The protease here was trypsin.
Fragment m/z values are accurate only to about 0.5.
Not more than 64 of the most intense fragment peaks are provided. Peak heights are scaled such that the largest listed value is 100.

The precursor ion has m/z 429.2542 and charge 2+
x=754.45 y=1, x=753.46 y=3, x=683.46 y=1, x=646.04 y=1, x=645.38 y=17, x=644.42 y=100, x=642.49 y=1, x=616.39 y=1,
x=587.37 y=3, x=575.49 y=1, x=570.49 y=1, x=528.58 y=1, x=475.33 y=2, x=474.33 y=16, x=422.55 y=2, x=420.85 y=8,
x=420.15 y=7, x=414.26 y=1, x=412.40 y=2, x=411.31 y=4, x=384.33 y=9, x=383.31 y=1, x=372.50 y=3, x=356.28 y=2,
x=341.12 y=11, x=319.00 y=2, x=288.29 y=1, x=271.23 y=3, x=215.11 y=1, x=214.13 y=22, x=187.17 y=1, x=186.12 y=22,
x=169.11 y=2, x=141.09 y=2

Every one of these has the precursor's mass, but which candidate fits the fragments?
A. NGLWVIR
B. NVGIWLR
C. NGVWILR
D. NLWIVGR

The answer is B.

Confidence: almost certain
Marked peaks:
186.12: a2
214.13: b2
288.29: y2
372.50: y6 2+
384.33: b4
474.33: y3
475.33: y3 M+1
587.37: y4
644.42: y5
645.38: y5 M+1
683.46: b6